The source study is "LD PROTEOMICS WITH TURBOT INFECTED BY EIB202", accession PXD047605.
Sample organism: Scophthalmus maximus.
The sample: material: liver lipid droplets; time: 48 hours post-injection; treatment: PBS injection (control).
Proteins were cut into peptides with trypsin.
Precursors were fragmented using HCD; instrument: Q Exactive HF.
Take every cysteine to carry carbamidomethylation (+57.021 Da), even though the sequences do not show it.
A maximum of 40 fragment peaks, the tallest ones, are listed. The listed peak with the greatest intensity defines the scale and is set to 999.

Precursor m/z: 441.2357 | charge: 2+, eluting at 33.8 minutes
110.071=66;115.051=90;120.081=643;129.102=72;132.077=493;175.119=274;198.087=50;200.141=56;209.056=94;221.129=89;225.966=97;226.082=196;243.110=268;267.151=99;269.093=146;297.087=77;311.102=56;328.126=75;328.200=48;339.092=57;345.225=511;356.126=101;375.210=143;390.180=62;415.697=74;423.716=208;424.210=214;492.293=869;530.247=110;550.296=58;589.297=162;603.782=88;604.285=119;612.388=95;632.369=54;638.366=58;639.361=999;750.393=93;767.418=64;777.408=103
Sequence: NQFFGLR
ID confidence: 0.99
Also possible: none in contention
Mods: none
Share of listed intensity explained: 56%
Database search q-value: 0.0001
Observed mass: 880.457 Da
Fragment ions: 175.119 y1, 345.225 y3, 492.293 y4, 639.361 y5, 767.418 y6, 243.110 b2, 390.180 b3, 328.200 y3-NH3, 750.393 y6-NH3, 226.082 b2-NH3, 120.081 imm. F